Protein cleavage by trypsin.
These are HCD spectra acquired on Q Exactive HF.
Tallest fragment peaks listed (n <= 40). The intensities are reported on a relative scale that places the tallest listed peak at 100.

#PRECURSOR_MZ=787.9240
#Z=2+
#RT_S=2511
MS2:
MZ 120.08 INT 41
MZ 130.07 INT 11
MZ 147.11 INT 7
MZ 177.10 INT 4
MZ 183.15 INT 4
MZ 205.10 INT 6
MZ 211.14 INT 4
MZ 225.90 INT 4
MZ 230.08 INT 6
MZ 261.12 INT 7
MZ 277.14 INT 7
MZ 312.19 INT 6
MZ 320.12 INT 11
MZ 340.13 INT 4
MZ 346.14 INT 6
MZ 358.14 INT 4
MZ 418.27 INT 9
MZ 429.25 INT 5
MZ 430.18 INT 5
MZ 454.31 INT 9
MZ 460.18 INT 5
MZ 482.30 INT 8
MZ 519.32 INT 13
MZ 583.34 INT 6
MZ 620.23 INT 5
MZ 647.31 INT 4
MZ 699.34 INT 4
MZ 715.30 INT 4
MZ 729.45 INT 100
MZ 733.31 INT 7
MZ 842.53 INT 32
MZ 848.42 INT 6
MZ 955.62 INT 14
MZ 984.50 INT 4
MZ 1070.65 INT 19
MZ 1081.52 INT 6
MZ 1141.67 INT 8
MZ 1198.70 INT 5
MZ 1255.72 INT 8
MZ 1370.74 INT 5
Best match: FGDGGADLLPLTGLTK (confidence 0.99)
Mods: none
Formula: C71H115N17O23
Calculated mass: 1573.8352 Da
Matched intensity: 79%
Bond coverage: 11 of 15
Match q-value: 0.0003
Observed mass: 1573.833 Da
Residues whose order the peaks leave open: F1-G2, P10-L11, G13-T15
Explained peaks: 120.08 imm F, 147.11 y1, 177.10 a2, 183.15 internal-LP-28, 205.10 b2, 211.14 internal-LP, 230.08 internal-GDG, 312.19 internal-PLT, 320.12 b3, 418.27 y4, 482.30 internal-PLTGL, 519.32 y5, 583.34 internal-PLTGLT, 620.23 b7, 715.30 b8-18, 729.45 y7, 733.31 b8, 842.53 y8, 955.62 y9, 1070.65 y10, 1141.67 y11, 1198.70 y12, 1255.72 y13, 1370.74 y14